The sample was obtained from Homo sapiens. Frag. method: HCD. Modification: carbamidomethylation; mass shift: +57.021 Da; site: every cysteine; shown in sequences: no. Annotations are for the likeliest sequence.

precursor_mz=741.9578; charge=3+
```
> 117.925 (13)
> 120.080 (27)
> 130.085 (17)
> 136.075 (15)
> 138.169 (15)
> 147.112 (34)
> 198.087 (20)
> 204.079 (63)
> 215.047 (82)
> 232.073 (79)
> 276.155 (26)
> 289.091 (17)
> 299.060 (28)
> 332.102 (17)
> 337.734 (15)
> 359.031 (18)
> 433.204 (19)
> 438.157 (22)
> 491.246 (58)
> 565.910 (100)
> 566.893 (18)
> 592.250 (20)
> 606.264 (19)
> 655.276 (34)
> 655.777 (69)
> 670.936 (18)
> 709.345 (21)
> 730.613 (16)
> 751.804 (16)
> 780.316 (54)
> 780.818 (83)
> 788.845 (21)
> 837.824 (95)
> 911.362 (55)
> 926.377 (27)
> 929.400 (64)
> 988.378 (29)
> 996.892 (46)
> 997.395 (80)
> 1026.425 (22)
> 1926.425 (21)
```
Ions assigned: [(120.08, "imm(F)"), (130.09, "y1-NH3"), (147.11, "y1"), (204.08, "a2"), (232.07, "b2"), (276.16, "y2"), (289.09, "b3"), (332.10, "internal CGN"), (491.25, "y4"), (606.26, "y5"), (751.80, "y12++"), (780.32, "y13++"), (780.82, "y13++ M+1"), (837.82, "y14++"), (911.36, "y15++"), (929.40, "y7"), (988.38, "y17-NH3++"), (996.89, "y17++"), (997.40, "y17++ M+1"), (1026.43, "y8-H2O")]
Candidate: ACGNFDGDQTNDWHDSQEK, 99%
PTMs: only the fixed ones; Elemental formula: C90H126N28O37S; Monoisotopic mass: 2222.8559 Da; Matched intensity: 60%; Backbone bonds with an ion: 11 of 18; Source protein: IgGFc-binding protein (FCGBP, Q9Y6R7); Location: 5371-5389; Organism: Homo sapiens; Residues the ladder does not order: A1-C2, D8-D12, W13-H14, S16-Q17